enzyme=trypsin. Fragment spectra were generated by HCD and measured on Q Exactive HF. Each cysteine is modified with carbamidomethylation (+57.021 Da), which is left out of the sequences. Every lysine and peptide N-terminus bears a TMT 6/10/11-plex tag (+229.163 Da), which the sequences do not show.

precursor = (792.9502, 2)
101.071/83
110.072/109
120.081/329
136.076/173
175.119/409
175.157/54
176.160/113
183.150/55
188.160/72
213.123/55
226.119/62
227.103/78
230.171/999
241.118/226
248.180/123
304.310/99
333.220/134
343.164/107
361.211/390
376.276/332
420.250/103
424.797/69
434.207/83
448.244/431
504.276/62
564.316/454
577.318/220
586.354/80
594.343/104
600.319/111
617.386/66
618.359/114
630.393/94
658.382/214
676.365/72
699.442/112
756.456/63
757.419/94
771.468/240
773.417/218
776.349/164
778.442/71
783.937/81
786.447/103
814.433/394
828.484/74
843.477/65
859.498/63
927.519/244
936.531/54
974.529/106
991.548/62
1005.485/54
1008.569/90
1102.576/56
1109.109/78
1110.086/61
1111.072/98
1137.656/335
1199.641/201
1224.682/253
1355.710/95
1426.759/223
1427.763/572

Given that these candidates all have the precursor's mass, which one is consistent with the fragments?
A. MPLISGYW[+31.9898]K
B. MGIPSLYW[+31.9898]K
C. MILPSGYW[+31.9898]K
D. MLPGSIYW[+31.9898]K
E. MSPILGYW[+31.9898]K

Option: E; peptide: MSPILGYW[+31.9898]K. Ion matches (b and y): 10 for A, 7 for B, 9 for C, 7 for D and 13 for E.

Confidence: probable
Assigned peaks: 136.076 imm. Y | 230.171 whole tag | 333.220 a1 | 361.211 b1 | 376.276 y1 | 420.250 a2 | 448.244 b2 | 577.318 y2-NH3 | 594.343 y2 | 658.382 b4 | 757.419 y3 | 771.468 b5 | 783.937 precursor-H2O²⁺ | 814.433 y4 | 828.484 b6 | 927.519 y5 | 991.548 b7 | 1137.656 y7 | 1224.682 y8